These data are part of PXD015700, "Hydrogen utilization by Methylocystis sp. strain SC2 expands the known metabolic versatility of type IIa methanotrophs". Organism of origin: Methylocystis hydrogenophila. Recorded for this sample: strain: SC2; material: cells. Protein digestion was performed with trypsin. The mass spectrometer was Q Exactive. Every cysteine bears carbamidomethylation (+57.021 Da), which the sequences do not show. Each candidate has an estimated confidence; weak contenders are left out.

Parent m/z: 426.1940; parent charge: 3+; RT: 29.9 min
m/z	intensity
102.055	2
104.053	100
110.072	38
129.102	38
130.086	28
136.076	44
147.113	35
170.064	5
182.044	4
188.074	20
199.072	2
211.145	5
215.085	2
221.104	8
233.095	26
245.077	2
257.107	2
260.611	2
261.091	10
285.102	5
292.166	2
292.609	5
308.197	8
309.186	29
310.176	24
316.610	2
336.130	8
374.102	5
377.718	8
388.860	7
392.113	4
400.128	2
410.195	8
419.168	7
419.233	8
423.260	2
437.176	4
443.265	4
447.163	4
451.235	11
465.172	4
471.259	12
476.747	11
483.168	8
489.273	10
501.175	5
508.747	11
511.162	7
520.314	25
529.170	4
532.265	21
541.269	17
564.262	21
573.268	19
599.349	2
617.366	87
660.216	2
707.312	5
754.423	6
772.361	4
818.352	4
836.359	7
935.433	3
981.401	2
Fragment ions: y1 = 147.113; y2 = 310.176; y3 = 423.260; y4 = 520.314; y5 = 617.366; y5++ = 309.186; y6 = 754.423; y6++ = 377.718; y7++ = 451.235; y8++ = 508.747; y9++ = 573.268; b2 = 261.091; b5 = 660.216; y1-H2O = 129.102; y1-NH3 = 130.086; y2-H2O = 292.166; y7-CH4SO++ = 419.233; y8-CH4SO++ = 476.747; y9-CH4SO++ = 541.269; y9-H2O++ = 564.262; a2 = 233.095; internal PL = 211.145; internal ED = 245.077; internal M(ox)H-CO = 257.107; internal M(ox)H = 285.102; internal PPL = 308.197; internal EDM(ox)-H2O = 374.102; internal EDM(ox) = 392.113; internal DM(ox)H = 400.128; internal PPLY = 471.259; internal EDM(ox)H = 529.170; immonium E = 102.055; immonium M = 104.053; immonium H = 110.072; immonium Y = 136.076
What it could be:
1. MEDM(ox)HPPLYK (secure, 99%)
Theoretical neutral mass: 1275.5628 Da | Precursor error: -2.0 ppm | Explained intensity: 79% | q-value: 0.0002